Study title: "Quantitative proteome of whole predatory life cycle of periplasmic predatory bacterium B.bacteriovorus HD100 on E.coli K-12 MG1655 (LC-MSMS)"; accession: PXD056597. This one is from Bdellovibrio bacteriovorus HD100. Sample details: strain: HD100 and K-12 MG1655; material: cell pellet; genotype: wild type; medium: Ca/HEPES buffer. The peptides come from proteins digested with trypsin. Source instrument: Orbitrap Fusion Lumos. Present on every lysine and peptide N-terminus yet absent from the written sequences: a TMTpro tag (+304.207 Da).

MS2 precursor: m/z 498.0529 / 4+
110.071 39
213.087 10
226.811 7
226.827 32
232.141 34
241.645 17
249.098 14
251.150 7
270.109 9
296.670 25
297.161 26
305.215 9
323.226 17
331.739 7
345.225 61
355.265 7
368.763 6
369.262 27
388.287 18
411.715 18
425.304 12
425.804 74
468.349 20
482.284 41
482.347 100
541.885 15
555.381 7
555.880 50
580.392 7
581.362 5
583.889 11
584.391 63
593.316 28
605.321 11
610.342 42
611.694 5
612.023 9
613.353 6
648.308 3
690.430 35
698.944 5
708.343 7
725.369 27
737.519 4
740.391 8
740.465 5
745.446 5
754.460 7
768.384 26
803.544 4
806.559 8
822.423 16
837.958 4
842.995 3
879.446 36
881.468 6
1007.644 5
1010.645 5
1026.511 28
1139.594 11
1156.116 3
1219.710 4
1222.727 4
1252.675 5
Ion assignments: {"232.141": "y2", "345.225": "y3", "482.284": "y4", "241.645": "y4(2+)", "610.342": "y5", "725.369": "y6", "822.423": "y7", "411.715": "y7(2+)", "879.446": "y8", "1026.511": "y9", "1139.594": "y10", "1252.675": "y11", "737.519": "b1", "369.262": "b1(2+)", "425.804": "b2(2+)", "482.347": "b3(2+)", "555.880": "b4(2+)", "584.391": "b5(2+)", "690.430": "b7(2+)", "754.460": "b8(2+)", "593.316": "y5-17", "297.161": "y5-17(2+)", "708.343": "y6-17", "213.087": "int. PD", "251.150": "int. HL", "270.109": "int. GPD", "648.308": "int. PDQHLG", "110.071": "Imm-H", "305.215": "intact tag"}
Peptide candidates:
- KILFGPDQHLGR (0.99)
PTMs: only the fixed ones | Chemical formula: C79[13C]14H151N21[15N]4O22 | Calculated monoisotopic mass: 1988.1817 Da | Precursor mass error: +0.4 ppm | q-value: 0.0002 | Precursor neutral mass: 1988.182 Da